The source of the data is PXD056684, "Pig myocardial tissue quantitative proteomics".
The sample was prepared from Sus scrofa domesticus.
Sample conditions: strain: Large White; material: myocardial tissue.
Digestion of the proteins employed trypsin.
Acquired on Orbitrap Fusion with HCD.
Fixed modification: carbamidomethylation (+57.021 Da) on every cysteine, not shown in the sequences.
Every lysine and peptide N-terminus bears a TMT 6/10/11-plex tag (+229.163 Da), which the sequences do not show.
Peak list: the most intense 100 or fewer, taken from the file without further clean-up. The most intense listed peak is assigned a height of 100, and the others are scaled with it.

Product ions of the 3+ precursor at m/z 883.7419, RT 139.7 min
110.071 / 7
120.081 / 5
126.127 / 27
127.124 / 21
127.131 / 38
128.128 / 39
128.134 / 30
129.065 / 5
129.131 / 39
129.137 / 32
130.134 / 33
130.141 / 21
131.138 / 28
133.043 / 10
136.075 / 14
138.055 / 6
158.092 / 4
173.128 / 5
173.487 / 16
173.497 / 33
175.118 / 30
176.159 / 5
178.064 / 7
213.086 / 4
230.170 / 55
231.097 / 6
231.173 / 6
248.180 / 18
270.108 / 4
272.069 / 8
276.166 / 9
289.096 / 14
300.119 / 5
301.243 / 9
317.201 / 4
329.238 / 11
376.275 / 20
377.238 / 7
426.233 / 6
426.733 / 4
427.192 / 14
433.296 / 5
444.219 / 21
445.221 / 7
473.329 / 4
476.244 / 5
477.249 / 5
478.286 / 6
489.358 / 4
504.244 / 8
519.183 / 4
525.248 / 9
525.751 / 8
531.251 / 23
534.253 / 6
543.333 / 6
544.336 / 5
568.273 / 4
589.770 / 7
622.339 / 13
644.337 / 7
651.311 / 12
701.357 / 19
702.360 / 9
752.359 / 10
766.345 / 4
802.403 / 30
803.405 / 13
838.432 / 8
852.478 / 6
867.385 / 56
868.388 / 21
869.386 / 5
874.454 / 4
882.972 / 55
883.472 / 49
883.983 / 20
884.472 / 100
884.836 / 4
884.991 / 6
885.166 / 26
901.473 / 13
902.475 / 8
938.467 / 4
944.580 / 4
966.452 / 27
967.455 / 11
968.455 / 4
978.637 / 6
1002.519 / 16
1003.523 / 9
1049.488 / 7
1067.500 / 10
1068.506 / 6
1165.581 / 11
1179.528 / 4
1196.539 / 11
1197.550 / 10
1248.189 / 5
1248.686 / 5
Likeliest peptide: CNFTDVTECQYTVTGLSPGDR
Certainty: very high, 99%
Modifications: only the fixed ones; Elemental formula: C108[13C]4H174N29[15N]O40S2; Calculated monoisotopic mass: 2648.2050 Da; Precursor error: -0.4 ppm; Backbone bonds with an ion: 16 of 20; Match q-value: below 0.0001
Annotation:
- imm. F, 120.08
- reporter ion, 126.13
- reporter ion, 127.12
- reporter ion, 127.13
- reporter ion, 128.13
- reporter ion, 128.13
- reporter ion, 129.13
- reporter ion, 129.14
- reporter ion, 130.13
- reporter ion, 130.14
- reporter ion, 131.14
- imm. C(cam), 133.04
- imm. Y, 136.08
- y1-NH3, 158.09
- y1, 175.12
- int. TE-H2O, 213.09
- whole tag, 230.17
- int. TE, 231.10
- whole tag isotope, 231.17
- int. PGD, 270.11
- int. CQ, 289.10
- y4-NH3, 427.19
- y4, 444.22
- y4 isotope, 445.22
- a2, 476.24
- b2, 504.24
- int. TECQ, 519.18
- y5, 531.25
- y6, 644.34
- b3, 651.31
- y7, 701.36
- y7 isotope, 702.36
- b4, 752.36
- y8, 802.40
- y8 isotope, 803.41
- b5, 867.39
- b5 isotope, 868.39
- b5 2nd isotope, 869.39
- y9, 901.47
- y9 isotope, 902.48
- b6, 966.45
- b6 isotope, 967.46
- b6 2nd isotope, 968.46
- y10, 1002.52
- y10 isotope, 1003.52
- b7-H2O, 1049.49
- b7, 1067.50
- b7 isotope, 1068.51
- y11, 1165.58
- b8, 1196.54
- b8 isotope, 1197.55